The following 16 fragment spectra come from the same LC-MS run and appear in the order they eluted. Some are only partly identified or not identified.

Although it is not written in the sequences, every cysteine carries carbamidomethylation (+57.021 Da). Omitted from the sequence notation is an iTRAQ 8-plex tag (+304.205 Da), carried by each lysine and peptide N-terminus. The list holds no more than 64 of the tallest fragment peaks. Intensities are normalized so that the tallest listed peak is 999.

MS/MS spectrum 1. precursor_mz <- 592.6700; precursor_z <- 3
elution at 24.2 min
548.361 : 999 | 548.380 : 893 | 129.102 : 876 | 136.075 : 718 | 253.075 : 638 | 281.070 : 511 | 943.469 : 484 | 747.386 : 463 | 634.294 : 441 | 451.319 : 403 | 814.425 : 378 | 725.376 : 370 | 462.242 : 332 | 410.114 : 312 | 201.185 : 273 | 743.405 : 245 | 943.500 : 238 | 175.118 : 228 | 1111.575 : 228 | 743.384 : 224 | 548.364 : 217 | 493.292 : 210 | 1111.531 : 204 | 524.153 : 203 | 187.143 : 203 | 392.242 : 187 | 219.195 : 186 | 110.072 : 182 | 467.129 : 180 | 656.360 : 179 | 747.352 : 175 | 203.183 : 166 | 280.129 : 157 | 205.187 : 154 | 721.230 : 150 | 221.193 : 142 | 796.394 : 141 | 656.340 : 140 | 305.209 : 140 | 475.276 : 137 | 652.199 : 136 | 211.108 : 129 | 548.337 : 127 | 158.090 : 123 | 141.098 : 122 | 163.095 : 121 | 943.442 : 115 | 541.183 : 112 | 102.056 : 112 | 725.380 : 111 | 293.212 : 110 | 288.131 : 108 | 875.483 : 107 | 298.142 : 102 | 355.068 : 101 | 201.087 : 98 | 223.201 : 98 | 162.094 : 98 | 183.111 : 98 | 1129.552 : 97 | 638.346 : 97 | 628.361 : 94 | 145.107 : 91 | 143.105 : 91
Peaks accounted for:
451.319	y1
548.364	y2
392.242	b1
493.292	b2
656.360	b3
743.384	b4
814.425	b5
943.469	b6
1129.552	b8
475.276	b2-18
638.346	b3-18
725.376	b4-18
1111.575	b8-18
628.361	a3
102.056	immonium E
136.075	immonium Y
Possible peptides:
#1 STYSAEVSVPK (0.99)
Formula: C65[13C]14H130N18[15N]2O25 | Protein match: Leukotriene A(4) hydrolase (LTA4H, A0ABI7XWI5) | Observed mass: 1774.988 Da

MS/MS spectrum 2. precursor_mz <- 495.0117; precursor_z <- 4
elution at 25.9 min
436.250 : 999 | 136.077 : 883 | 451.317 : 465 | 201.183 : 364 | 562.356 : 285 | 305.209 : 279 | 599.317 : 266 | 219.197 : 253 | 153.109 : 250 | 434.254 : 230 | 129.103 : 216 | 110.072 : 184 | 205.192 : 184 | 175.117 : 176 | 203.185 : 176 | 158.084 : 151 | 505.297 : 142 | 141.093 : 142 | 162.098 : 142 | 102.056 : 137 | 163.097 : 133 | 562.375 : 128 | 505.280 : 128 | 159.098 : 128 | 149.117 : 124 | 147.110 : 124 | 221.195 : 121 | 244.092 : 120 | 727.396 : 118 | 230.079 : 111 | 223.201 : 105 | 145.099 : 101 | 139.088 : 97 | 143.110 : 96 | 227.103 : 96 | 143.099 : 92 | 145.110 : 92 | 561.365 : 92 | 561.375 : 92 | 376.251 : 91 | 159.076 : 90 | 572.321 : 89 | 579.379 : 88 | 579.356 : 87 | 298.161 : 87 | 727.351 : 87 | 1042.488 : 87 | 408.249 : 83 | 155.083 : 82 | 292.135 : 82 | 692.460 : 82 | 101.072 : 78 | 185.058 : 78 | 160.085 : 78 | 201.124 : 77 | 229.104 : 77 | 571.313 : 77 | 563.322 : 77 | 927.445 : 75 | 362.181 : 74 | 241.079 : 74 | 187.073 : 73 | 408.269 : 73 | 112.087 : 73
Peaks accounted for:
451.317	y1
579.379	y2
692.460	y3
436.250	b1
599.317	b2
927.445	b5
1042.488	b6
561.365	y2-18
562.356	y2-17
571.313	a2
101.072	immonium Q
102.056	immonium E
136.077	immonium Y
Possible peptides:
#1 MYQEADNEIQK (0.99)
Formula: C71[13C]14H137N21[15N]2O28S | Protein match: AIG1-type G domain-containing protein (A0ABI8AAE0) | Observed mass: 1976.018 Da

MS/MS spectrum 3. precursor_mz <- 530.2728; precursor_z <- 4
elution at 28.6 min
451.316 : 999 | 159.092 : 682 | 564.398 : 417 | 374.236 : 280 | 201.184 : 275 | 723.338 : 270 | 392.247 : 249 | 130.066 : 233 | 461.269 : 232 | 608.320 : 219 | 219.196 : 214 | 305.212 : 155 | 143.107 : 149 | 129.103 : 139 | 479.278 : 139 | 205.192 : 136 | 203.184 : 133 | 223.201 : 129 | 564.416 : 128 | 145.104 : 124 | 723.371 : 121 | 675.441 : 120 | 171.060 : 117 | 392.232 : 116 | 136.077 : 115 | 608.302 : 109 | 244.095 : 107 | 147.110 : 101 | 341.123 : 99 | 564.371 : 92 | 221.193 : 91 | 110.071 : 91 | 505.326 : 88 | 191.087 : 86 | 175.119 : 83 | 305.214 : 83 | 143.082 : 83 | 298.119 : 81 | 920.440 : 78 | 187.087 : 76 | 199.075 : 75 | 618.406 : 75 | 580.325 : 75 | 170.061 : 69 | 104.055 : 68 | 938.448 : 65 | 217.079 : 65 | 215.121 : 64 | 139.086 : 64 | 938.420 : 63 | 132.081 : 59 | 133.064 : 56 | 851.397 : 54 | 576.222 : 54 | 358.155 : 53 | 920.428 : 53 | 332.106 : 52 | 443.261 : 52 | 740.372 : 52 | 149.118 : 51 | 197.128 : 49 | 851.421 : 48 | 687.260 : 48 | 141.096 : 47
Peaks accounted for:
451.316	y1
564.398	y2
392.247	b1
479.278	b2
608.320	b3
723.338	b4
851.397	b5
938.448	b6
675.441	y3-17
461.269	b2-18
920.428	b6-18
580.325	a3
217.079	SE internal
244.095	DQ internal
332.106	SED internal
104.055	immonium M
159.092	immonium W
305.212	tag ion
Possible peptides:
#1 SSEDQSMGNWQIK (0.99)
Formula: C76[13C]14H144N24[15N]2O30S | Protein match: Lamin A/C (LMNA, A0ABI7X951) | Observed mass: 2117.062 Da

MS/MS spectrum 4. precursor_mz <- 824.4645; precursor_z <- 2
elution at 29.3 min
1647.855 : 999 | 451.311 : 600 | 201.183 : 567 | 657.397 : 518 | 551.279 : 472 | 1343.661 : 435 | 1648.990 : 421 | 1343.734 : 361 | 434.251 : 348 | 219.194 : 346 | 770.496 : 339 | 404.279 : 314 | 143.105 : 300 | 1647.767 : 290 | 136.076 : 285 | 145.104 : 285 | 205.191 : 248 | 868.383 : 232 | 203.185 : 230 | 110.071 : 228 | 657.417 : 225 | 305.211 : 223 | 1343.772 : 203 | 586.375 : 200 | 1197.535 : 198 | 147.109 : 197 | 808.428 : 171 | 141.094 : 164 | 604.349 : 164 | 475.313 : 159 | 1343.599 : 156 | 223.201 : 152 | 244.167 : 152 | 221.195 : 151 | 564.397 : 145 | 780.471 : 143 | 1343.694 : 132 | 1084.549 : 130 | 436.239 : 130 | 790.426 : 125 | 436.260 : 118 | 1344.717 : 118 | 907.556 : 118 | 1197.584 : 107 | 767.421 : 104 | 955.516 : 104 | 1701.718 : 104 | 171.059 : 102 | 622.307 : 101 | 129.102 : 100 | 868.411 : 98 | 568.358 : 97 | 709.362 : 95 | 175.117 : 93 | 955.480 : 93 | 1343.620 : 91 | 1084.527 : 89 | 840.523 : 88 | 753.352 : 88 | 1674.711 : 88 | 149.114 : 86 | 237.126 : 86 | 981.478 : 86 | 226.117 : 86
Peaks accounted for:
451.311	y1
564.397	y2
840.523	y4
434.251	b1
709.362	b4
808.428	b5
955.516	b6
1084.549	b7
790.426	b5-18
305.211	tag ion
Possible peptides:
#1 ESSTVFELK (0.90)
Formula: C60[13C]14H122N16[15N]2O23 | Protein match: Elongin B (ELOB, A0ABI7WK18) | Observed mass: 1646.914 Da

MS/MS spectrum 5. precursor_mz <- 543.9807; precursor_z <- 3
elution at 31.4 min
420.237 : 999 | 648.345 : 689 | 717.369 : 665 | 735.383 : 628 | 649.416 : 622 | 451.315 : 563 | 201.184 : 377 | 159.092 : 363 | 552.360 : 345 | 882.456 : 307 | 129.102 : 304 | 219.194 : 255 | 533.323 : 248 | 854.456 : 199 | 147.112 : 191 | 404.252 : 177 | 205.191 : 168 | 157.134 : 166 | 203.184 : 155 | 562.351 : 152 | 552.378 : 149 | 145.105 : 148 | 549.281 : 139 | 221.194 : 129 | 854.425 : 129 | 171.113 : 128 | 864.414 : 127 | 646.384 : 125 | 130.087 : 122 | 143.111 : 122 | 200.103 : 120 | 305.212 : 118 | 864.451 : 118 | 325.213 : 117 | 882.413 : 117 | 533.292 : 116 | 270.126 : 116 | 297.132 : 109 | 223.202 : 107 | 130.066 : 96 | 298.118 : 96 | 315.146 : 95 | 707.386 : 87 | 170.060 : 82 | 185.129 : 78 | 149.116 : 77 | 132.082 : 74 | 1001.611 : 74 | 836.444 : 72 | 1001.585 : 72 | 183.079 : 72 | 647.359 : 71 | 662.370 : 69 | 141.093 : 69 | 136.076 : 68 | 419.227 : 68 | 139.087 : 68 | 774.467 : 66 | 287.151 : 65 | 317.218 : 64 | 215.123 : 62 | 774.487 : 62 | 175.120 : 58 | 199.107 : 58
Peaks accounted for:
451.315	y1
552.360	y2
649.416	y3
325.213	y3^2
420.237	b1
533.323	b2
648.345	b3
735.383	b4
882.456	b5
717.369	b4-18
864.451	b5-18
707.386	a4
854.456	a5
171.113	PT-28 internal
199.107	PT internal
305.212	tag ion
Possible peptides:
#1 DIDSFVPTK (0.99)
Formula: C60[13C]14H120N16[15N]2O22 | Protein match: Acetyltransferase component of pyruvate dehydrogenase complex (DLAT, A0ABI7ZC99) | Observed mass: 1628.920 Da

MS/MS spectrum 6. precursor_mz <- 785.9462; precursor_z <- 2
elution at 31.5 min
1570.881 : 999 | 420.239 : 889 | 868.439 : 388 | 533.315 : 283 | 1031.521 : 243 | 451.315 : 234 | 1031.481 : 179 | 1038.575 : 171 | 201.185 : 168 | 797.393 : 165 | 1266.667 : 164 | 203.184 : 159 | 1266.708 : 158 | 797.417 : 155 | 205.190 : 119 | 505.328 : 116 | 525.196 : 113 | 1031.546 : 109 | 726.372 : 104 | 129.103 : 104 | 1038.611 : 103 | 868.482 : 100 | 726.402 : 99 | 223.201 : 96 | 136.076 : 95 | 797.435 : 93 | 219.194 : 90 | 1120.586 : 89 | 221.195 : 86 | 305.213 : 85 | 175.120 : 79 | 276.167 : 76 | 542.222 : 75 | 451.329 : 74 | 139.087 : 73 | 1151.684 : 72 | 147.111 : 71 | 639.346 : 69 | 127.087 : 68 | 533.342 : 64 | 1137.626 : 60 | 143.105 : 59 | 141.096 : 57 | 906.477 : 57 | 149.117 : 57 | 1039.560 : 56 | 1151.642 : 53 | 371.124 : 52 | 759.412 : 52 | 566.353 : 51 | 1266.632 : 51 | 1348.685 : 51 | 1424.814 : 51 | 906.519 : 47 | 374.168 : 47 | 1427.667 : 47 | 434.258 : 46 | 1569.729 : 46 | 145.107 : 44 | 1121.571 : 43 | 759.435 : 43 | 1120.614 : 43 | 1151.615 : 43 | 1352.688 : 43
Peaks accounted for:
451.315	y1
566.353	y2
1038.575	y6
1151.642	y7
420.239	b1
533.315	b2
759.412	b4
906.477	b5
1120.586	b7
505.328	a2
1570.881	precursor
374.168	PEF internal
305.213	tag ion
Possible peptides:
#1 DLPEFVDK (0.99)
Formula: C58[13C]14H115N15[15N]2O21 | Protein match: P-type domain-containing protein (SI, A0ABI7WVT0) | Observed mass: 1569.878 Da

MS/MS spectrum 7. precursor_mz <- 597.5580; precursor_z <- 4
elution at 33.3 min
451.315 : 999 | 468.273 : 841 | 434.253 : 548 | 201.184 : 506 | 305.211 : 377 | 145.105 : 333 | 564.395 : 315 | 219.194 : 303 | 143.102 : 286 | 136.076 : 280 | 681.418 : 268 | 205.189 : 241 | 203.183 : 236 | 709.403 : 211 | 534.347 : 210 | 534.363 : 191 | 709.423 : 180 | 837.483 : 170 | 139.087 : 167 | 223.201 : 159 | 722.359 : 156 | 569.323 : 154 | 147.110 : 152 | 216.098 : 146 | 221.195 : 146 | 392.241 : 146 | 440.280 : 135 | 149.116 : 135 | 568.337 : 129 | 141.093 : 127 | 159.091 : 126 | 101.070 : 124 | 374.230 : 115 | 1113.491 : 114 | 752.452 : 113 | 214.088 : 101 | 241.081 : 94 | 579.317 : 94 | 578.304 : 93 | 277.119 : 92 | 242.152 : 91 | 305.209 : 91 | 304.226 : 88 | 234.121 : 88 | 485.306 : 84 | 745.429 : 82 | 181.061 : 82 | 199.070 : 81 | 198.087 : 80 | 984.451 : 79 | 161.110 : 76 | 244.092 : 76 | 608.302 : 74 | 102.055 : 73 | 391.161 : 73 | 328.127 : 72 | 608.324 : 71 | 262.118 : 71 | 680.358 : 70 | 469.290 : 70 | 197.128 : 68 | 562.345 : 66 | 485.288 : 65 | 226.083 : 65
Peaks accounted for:
451.315	y1
745.429	y3
468.273	b1
709.423	b3
837.483	b4
534.363	y2-64
579.317	b2-17
440.280	a1
568.337	a2
681.418	a3
391.161	ENF internal
101.070	immonium Q
102.055	immonium E
136.076	immonium Y
Possible peptides:
#1 YQLQSQENFEAFM(ox)K (0.90)
Formula: C93[13C]14H163N25[15N]2O32S | Protein match: Fatty acid-binding protein, liver (FABP1, A0ABI7W3B5) | Observed mass: 2386.203 Da

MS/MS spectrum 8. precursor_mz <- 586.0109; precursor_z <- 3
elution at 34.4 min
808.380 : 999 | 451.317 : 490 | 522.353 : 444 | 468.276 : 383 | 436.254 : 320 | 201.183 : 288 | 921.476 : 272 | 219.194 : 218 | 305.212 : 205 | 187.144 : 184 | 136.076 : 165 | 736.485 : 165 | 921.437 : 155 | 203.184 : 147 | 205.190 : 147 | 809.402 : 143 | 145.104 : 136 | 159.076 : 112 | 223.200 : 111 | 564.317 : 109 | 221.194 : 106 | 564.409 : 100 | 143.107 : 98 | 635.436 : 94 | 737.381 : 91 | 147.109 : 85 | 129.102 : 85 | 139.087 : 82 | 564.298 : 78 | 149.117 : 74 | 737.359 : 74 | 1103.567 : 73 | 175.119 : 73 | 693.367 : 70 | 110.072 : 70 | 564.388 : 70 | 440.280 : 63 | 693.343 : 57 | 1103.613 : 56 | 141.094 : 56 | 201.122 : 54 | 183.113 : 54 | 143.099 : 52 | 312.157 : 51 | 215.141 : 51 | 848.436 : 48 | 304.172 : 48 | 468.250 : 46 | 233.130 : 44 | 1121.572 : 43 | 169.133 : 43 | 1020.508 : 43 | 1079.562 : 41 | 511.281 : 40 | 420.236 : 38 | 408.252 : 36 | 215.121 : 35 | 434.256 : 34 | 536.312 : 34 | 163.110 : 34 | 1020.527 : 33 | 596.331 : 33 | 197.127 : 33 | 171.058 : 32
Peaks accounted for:
451.317	y1
522.353	y2
635.436	y3
736.485	y4
436.254	b1
564.317	b2
693.343	b3
808.380	b4
921.476	b5
1020.527	b6
1121.572	b7
1103.567	b7-18
408.252	a1
536.312	a2
183.113	VT-18 internal
201.122	VT internal
305.212	tag ion
Possible peptides:
#1 MQEDLVTLAK (0.99)
Formula: C63[13C]14H134N18[15N]2O23S | Protein match: VWFA domain-containing protein (CACNA2D1, A0ABI7YA92) | Observed mass: 1755.011 Da

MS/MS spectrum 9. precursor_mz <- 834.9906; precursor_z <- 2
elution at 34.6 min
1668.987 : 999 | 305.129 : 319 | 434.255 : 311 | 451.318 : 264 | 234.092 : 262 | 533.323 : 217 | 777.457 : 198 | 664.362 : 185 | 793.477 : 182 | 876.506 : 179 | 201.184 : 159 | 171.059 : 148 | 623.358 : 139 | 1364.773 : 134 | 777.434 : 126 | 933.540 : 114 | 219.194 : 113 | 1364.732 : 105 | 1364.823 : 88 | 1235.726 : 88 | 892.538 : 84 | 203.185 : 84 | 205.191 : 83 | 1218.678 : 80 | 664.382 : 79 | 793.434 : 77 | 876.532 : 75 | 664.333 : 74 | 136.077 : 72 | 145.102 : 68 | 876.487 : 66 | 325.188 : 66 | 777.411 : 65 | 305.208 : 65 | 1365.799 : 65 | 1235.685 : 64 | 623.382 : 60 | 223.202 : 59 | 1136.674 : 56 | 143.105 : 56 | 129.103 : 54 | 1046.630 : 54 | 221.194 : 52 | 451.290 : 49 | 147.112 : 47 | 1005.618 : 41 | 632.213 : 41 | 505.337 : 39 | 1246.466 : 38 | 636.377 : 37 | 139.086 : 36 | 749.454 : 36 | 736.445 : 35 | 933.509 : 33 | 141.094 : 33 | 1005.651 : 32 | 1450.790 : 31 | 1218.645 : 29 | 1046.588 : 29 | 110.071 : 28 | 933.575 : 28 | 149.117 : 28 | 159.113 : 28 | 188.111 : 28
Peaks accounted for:
451.318	y1
623.358	y3
736.445	y4
793.477	y5
892.538	y6
1005.618	y7
1136.674	y8
1235.726	y9
434.255	b1
533.323	b2
664.362	b3
777.457	b4
876.506	b5
933.540	b6
1046.630	b7
1218.678	b9
505.337	a2
636.377	a3
749.454	a4
1668.987	precursor
Possible peptides:
#1 EVMLVGIGDK (0.99)
Formula: C60[13C]14H129N17[15N]2O21S | Protein match: ATP synthase subunit gamma (ATP5F1C, A0ABI7YGW2) | Observed mass: 1667.967 Da

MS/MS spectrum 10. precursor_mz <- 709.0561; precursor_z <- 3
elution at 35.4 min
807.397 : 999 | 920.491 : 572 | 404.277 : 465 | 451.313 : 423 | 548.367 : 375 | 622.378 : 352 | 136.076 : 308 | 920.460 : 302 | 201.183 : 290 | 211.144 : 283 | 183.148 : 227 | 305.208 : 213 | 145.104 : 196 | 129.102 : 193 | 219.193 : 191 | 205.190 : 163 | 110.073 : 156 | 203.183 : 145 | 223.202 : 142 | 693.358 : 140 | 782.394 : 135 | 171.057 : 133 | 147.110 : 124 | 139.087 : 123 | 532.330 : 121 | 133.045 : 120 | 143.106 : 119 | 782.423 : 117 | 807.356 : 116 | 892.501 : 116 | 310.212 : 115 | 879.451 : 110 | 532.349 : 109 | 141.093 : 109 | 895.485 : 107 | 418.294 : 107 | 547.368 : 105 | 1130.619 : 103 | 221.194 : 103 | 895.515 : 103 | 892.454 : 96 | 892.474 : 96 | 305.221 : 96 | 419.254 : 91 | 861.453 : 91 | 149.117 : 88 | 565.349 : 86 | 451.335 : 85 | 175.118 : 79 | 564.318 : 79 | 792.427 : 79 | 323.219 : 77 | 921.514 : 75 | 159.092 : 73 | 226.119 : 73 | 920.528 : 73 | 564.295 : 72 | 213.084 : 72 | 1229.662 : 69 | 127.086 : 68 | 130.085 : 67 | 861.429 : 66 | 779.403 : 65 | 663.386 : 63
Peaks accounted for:
451.313	y1
548.367	y2
419.254	b1
532.330	b2
663.386	b3
792.427	b4
879.451	b5
1229.662	y9-17
861.453	b5-18
Possible peptides:
#1 NLMESLAQGAEEPK (0.75)
Observed mass: 2124.146 Da

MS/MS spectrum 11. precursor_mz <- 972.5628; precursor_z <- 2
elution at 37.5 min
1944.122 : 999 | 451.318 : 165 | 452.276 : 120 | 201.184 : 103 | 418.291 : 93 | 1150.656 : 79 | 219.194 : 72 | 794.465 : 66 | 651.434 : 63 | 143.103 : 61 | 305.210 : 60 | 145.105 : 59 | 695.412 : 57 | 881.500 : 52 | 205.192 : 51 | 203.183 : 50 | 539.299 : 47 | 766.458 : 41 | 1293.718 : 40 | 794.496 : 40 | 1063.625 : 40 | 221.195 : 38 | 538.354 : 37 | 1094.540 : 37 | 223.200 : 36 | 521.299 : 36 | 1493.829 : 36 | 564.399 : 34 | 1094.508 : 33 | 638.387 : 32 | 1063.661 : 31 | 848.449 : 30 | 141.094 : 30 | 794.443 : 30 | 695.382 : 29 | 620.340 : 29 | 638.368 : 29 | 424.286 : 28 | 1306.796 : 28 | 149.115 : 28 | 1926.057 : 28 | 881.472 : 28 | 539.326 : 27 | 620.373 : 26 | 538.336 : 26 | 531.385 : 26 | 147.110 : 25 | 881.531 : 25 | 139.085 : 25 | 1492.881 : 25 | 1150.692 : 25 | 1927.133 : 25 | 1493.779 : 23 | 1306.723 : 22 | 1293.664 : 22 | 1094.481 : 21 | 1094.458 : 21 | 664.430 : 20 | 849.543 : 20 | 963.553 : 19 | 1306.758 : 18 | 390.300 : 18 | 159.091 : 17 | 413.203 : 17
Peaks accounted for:
451.318	y1
664.430	y3
418.291	b1
531.385	b2
1493.829	b10
390.300	a1
963.553	precursor-18^2
1944.122	precursor
Possible peptides:
#1 ILNETLYENVK (0.90)
Formula: C74[13C]14H146N20[15N]2O26 | Protein match: Tetraspanin (TSPAN8, A0ABI7WRJ1) | Observed mass: 1943.111 Da

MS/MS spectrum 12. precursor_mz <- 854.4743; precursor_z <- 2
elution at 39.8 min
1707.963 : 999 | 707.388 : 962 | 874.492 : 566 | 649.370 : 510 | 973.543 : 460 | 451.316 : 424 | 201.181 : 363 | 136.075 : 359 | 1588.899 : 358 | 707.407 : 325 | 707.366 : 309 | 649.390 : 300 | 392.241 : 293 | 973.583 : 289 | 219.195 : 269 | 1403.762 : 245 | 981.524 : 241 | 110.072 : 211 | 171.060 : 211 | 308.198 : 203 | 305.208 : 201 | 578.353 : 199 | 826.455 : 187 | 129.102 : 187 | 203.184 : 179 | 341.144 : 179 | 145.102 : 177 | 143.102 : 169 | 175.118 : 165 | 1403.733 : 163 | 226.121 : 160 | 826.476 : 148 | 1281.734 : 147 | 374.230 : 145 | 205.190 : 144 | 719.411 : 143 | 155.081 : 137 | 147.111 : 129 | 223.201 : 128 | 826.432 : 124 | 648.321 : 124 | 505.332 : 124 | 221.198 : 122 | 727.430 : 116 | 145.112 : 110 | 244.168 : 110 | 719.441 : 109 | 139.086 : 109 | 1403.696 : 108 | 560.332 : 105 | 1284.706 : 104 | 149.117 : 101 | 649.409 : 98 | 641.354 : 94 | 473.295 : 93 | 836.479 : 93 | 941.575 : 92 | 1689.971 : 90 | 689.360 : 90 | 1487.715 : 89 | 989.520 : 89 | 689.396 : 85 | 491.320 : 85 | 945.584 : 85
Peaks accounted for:
451.316	y1
727.430	y3
989.520	y5
392.241	b1
491.320	b2
719.411	b4
981.524	b6
473.295	b2-18
Possible peptides:
#1 SVLDFDFEK (0.90)
Formula: C65[13C]14H122N16[15N]2O23 | Protein match: ubiquitinyl hydrolase 1 (USP39, A0ABI7W4D2) | Observed mass: 1706.934 Da

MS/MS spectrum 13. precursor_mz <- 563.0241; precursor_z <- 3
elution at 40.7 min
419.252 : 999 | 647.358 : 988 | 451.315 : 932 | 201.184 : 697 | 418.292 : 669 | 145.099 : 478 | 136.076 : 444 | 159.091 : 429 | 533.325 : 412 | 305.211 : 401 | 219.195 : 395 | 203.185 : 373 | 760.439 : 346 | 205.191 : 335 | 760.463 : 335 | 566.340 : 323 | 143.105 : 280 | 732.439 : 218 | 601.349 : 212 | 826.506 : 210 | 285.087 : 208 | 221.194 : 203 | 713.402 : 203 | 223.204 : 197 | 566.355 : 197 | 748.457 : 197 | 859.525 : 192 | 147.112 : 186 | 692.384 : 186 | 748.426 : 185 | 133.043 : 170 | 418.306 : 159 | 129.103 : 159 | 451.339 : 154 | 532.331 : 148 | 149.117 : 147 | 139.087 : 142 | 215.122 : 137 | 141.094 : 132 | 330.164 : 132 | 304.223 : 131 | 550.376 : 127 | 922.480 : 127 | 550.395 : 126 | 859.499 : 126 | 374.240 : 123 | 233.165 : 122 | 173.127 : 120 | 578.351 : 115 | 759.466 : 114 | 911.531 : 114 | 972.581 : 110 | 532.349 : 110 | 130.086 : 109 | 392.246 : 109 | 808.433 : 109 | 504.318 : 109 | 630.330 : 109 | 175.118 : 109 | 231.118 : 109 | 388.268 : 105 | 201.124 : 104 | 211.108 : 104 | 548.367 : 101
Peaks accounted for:
451.315	y1
550.395	y2
392.246	b1
578.351	b3
748.457	b5
911.531	b6
136.076	immonium Y
Possible peptides:
#1 SVSIGYLLVK (0.90)
Formula: C65[13C]14H135N17[15N]2O20 | Protein match: Collagen IV NC1 domain-containing protein (COL4A2, A0ABI7WGK8) | Observed mass: 1686.050 Da

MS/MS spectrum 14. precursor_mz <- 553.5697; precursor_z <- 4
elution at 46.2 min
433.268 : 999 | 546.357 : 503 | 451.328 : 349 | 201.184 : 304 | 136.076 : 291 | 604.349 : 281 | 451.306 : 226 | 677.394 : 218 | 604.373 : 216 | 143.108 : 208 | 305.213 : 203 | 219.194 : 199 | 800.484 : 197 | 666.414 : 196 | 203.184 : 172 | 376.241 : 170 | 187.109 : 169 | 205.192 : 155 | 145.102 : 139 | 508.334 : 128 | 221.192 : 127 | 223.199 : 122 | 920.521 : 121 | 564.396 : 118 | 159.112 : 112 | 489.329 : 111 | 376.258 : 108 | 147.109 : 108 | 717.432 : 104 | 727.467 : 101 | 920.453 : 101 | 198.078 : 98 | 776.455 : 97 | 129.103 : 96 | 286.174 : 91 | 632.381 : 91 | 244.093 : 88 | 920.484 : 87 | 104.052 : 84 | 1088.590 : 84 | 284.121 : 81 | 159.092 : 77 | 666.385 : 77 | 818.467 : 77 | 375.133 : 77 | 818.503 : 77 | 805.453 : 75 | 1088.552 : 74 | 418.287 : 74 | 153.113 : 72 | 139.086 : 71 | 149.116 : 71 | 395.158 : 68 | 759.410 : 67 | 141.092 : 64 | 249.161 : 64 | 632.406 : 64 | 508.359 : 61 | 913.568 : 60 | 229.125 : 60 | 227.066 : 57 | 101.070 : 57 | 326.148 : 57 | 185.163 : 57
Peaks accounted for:
508.334	y2
666.414	y4
433.268	b1
546.357	b2
677.394	b3
805.453	b4
920.484	b5
776.455	y5-18
1088.590	b7-18
286.174	VSV internal
375.133	MQD internal
101.070	immonium Q
104.052	immonium M
305.213	tag ion
Possible peptides:
#1 QIMQDVSVVIQGTGK (0.99)
Formula: C82[13C]14H167N25[15N]2O29S | Protein match: Collagen alpha-4(VI) chain-like (COL6A3, A0ABI7ZRI3) | Observed mass: 2210.250 Da

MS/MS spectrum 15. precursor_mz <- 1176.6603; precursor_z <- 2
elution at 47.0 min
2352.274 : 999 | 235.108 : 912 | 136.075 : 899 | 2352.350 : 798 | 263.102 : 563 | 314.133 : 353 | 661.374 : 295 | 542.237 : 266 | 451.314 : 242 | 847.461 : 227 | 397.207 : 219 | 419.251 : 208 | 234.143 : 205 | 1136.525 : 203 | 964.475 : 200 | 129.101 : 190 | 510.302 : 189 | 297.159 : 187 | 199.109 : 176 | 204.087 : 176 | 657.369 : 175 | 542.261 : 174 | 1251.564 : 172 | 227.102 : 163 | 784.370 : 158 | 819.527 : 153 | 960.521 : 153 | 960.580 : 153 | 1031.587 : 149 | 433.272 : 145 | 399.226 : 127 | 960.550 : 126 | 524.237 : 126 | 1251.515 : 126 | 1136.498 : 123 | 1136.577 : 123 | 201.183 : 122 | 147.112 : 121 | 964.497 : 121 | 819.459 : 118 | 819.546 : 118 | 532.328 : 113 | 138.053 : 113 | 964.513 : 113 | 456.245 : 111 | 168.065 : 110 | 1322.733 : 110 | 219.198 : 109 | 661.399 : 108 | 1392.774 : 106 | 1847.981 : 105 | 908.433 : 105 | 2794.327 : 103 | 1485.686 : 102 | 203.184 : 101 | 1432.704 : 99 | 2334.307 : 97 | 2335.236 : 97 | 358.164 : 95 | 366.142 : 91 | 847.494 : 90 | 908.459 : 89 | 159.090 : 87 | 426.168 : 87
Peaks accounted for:
451.314	y1
819.527	y5
1392.774	y11
419.251	b1
661.374	b3
847.461	b4
960.550	b5
1031.587	b6
159.090	immonium W
Possible peptides:
#1 NLEWIAGGTWTPSALK (0.90)
Formula: C95[13C]14H170N26[15N]2O29 | Protein match: VWFA domain-containing protein (COL6A2, A0ABI8AFK9) | Observed mass: 2351.306 Da

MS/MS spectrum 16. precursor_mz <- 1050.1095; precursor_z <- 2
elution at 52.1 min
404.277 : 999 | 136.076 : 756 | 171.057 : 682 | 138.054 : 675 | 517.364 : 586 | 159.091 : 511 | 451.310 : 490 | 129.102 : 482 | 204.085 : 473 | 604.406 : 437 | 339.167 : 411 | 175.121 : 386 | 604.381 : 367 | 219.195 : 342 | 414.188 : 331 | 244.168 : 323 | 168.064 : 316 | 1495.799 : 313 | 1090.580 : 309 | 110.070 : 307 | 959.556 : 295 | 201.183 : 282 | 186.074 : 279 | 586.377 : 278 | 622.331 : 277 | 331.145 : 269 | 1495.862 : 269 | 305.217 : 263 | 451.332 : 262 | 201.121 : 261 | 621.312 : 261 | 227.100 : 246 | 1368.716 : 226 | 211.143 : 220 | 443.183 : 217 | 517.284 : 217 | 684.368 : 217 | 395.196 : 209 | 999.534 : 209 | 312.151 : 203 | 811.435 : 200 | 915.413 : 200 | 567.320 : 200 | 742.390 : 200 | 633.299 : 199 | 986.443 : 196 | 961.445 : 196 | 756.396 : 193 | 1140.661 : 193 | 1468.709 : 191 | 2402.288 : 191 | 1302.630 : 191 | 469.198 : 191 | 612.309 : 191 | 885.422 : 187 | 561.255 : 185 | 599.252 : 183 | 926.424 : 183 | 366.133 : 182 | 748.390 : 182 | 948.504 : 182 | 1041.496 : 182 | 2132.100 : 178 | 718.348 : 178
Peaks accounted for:
451.310	y1
1140.661	y7
1495.799	y10
748.390	y10^2
404.277	b1
517.364	b2
604.406	b3
1090.580	b7
586.377	b3-18
Possible peptides:
#1 VLSPEEMLQGFLK (0.90)
Formula: C82[13C]14H159N21[15N]2O26S | Protein match: AB hydrolase-1 domain-containing protein (SERHL2, A0ABI7YL03) | Observed mass: 2098.204 Da

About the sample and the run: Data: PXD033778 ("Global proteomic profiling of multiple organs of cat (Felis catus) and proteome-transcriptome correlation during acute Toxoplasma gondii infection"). The sample originates from Felis catus. Conditions of this sample: time: 7 days post-infection. enzyme=trypsin. Instrument of acquisition: TripleTOF 5600.